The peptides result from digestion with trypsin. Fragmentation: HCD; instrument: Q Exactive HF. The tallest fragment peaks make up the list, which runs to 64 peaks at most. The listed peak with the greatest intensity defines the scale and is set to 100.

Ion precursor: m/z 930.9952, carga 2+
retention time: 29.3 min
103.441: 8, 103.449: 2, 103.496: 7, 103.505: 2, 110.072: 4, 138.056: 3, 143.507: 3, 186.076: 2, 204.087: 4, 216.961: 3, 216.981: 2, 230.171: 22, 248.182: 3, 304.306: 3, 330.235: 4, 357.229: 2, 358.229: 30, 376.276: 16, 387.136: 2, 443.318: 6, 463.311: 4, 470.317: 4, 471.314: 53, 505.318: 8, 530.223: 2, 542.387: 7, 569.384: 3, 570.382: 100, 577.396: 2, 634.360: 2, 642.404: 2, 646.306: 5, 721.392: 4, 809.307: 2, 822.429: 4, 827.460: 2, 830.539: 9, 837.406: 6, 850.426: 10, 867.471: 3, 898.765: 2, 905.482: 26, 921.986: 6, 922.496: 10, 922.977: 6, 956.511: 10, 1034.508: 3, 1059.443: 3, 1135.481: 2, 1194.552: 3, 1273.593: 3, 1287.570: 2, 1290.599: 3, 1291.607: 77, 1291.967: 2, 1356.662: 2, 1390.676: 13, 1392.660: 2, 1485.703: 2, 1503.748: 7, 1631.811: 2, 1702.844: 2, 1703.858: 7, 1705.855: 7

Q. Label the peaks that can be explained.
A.
* 570.382 = b3
* 1291.607 = y9
* 471.314 = b2
* 358.229 = b1
* 905.482 = y6
* 230.171 = tag ion
* 376.276 = y1
* 1390.676 = y10
* 956.511 = b6
* 922.496 = precursor-H2O 2+ iso1
* 505.318 = y2
* 1503.748 = y11
* 542.387 = a3
* 443.318 = a2
* 921.986 = precursor-H2O 2+
* 646.306 = y9 2+
* 721.392 = y4
* 330.235 = a1
* 1034.508 = y7
* 1194.552 = y8
* 1273.593 = y9-H2O
* 387.136 = PC(cam)E internal
* 634.360 = y3
* 1485.703 = b11
* 1356.662 = b10
* 827.460 = b5

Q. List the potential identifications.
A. (tmt)-QIVPC(cam)EPSSEEK(tmt) - high, 99%

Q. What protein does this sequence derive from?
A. Spartin (Spart, E9PT90), residues 416 to 427 (not unique: other genes encoding it, 1).

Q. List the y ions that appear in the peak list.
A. y1, y2, y3, y4, y6, y7, y8, y9, y10 and y11.

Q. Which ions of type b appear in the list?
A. b1, b2, b3, b5, b6, b10 and b11.

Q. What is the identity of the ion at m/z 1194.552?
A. The peak at m/z 1194.552 comes from y8, that is, the last 8 residues (CEPSSEEK), charge 1+.